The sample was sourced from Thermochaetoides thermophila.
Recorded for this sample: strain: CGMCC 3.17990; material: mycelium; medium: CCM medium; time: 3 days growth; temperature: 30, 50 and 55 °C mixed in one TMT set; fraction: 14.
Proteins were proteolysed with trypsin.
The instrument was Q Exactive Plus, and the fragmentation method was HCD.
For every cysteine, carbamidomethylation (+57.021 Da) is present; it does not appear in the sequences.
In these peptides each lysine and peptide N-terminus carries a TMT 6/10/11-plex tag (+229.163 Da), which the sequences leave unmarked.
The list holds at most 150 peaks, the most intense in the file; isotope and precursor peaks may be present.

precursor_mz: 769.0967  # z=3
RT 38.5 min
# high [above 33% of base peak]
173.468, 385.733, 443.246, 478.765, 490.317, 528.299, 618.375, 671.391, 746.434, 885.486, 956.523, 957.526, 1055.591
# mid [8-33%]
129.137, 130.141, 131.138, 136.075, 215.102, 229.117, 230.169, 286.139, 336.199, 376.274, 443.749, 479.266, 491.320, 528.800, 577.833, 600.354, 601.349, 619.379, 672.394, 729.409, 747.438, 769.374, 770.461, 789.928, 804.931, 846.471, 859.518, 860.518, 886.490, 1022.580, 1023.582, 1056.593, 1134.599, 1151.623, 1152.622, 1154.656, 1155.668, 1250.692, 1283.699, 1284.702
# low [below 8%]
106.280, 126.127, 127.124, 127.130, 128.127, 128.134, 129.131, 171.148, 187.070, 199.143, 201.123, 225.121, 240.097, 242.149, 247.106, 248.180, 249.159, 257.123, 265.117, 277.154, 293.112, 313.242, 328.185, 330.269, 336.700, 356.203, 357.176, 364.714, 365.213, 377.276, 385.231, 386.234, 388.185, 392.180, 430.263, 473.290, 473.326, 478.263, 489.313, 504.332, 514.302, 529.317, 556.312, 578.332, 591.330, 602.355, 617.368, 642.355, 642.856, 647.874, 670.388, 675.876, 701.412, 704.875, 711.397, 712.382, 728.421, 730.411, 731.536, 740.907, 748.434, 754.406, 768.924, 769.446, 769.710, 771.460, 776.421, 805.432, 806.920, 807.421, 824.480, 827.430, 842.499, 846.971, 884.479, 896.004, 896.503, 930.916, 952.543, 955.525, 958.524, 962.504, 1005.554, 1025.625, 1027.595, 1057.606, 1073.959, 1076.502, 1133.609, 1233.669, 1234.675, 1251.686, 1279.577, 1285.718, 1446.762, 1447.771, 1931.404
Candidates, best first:
  GIQ[Deamidated]AAVDAVVEYLQQNK (confidence 95%)
Chemical formula: C97[13C]8H171N23[15N]2O32
Monoisotopic mass: 2304.2731 Da
Mass error: -2.1 ppm
Cleavages seen: 13 of 16
Taxon: Chaetomium thermophilum
Order not fixed by the main ion series: G1-Q3, V6-D7
Annotation: 376.274 y1; 490.317 y2; 618.375 y3; 746.434 y4; 859.518 y5; 430.263 y5++; 1022.580 y6; 1151.623 y7; 1250.692 y8; 529.317 b3; 600.354 b4; 671.391 b5; 885.486 b7; 956.523 b8; 1055.591 b9; 1154.656 b10; 1283.699 b11; 1446.762 b12; 473.290 y2-NH3; 601.349 y3-NH3; 728.421 y4-H2O; 729.409 y4-NH3; 842.499 y5-NH3; 1005.554 y6-NH3; 1133.609 y7-H2O; 1134.599 y7-NH3; 1233.669 y8-NH3; 1027.595 a9; 171.148 int(VV-CO); 187.070 int(DA); 199.143 int(VV); 201.123 int(VE-CO); 215.102 int(VD); 229.117 int(VE); 242.149 int(LQ); 249.159 int(YL-CO); 257.123 int(QQ); 265.117 int(EY-CO); 277.154 int(YL); 286.139 int(AVD); 293.112 int(EY); 328.185 int(VVE); 357.176 int(AAVD); 392.180 int(VEY); 136.075 immonium Y; 230.169 tag ion; 126.127 tag reporter; 127.124 tag reporter; 127.130 tag reporter; 128.127 tag reporter; 128.134 tag reporter; 129.131 tag reporter; 129.137 tag reporter; 130.141 tag reporter; 131.138 tag reporter; 377.276 y1 iso1; 491.320 y2 iso1; 602.355 y3-NH3 iso1; 619.379 y3 iso1; 672.394 b5 iso1; 730.411 y4-NH3 iso1; 747.438 y4 iso1; 748.434 y4 iso2; 860.518 y5 iso1; 886.490 b7 iso1; 957.526 b8 iso1; 958.524 b8 iso2; 1023.582 y6 iso1; 1056.593 b9 iso1; 1152.622 y7 iso1; 1155.668 b10 iso1; 1234.675 y8-NH3 iso1; 1251.686 y8 iso1; 1284.702 b11 iso1; 1447.771 b12 iso1